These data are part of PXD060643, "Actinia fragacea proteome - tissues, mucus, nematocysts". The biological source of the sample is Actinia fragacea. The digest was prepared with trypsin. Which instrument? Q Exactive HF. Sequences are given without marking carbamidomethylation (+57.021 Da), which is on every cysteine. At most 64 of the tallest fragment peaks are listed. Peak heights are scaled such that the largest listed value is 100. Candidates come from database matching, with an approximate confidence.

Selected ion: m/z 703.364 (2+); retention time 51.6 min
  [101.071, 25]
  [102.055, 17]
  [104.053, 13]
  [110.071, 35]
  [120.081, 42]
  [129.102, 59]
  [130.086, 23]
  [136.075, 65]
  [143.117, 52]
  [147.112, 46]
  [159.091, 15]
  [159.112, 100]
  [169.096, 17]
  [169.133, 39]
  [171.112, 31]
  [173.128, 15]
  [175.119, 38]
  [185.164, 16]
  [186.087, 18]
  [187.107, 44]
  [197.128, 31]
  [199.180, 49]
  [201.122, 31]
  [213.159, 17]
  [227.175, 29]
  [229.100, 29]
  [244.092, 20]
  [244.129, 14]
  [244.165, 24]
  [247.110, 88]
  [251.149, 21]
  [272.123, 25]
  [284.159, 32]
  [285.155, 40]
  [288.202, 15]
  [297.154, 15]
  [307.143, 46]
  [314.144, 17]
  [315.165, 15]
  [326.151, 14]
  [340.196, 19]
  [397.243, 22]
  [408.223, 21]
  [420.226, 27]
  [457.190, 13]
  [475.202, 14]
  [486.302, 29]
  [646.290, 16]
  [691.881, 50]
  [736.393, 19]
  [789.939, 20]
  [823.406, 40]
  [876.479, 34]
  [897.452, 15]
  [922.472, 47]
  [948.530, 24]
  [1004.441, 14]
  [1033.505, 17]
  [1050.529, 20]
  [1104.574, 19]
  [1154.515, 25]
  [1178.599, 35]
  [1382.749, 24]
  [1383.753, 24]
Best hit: AVNAQWNTLNFK, firm, 99%
Calculated monoisotopic mass: 1404.7150 Da
Matched intensity: 24%
Cleavages seen: 7 of 11
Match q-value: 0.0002
Precursor neutral mass: 1404.713 Da
Stretches of unproven order: A1-V2, N7-L9, N10-F11
Marked peaks:
101.071 → imm. Q
120.081 → imm. F
129.102 → y1-H2O
130.086 → y1-NH3
143.117 → a2
147.112 → y1
159.091 → imm. W
171.112 → b2
285.155 → b3
408.223 → y3
736.393 → y6
922.472 → y7
1033.505 → y8-NH3
1050.529 → y8